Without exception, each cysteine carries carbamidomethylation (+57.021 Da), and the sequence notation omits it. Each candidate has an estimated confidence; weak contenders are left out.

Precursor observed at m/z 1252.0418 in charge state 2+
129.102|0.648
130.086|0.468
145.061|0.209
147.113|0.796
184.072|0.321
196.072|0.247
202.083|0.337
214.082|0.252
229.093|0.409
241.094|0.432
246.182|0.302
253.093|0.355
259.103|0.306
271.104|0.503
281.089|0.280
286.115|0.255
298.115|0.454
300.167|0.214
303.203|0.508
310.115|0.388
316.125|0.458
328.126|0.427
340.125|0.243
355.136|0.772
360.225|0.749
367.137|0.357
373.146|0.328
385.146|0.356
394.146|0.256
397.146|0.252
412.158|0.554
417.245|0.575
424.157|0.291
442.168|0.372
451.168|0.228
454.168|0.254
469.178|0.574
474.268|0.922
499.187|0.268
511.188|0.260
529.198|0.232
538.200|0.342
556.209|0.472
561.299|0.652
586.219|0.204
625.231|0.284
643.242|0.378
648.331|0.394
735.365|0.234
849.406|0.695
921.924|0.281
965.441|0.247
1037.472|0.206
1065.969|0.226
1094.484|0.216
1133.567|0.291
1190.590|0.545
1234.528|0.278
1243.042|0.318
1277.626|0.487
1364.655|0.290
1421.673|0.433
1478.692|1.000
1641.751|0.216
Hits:
1. GGSGGGGGSSGGSYGGSSGGGR(+14.02)GGSSSGGGGVK [very likely]
Mods: methylation on R22
Calculated monoisotopic mass: 2502.0716 Da
Error: -1.0 ppm
From protein: Keratin, type II cytoskeletal 1 (Krt1, P04104)
Residues: 586-618
Organism: Mus musculus
Fragment ions: y1-H2O at 129.10; y1-NH3 at 130.09; internal GS at 145.06; y1 at 147.11; b3-H2O at 184.07; b3 at 202.08; internal GGGG at 229.09; b4-H2O at 241.09; y2 at 246.18; b4 at 259.10; b5-H2O at 298.12; y3 at 303.20; b5 at 316.13; b6-H2O at 355.14; y4 at 360.23; b6 at 373.15; b7-H2O at 412.16; y5 at 417.25; b8-H2O at 469.18; y6 at 474.27; b9-H2O at 556.21; y7 at 561.30; b10-H2O at 643.24; y8 at 648.33; y9 at 735.37; y11 at 849.41; y23²⁺ at 921.92; y24²⁺ at 965.44; y26²⁺ at 1037.47; y27²⁺ at 1065.97; y28²⁺ at 1094.48; y14 at 1133.57; y15 at 1190.59; p-H2O²⁺ at 1243.04; y16 at 1277.63; y17 at 1364.66; y18 at 1421.67; y19 at 1478.69; y20 at 1641.75

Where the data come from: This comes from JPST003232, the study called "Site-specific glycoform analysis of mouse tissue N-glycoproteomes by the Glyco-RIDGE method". The sample comes from Mus musculus. Sample conditions: material: stomach. Cleavage enzyme: trypsin. Acquisition was done on LTQ Orbitrap Velos.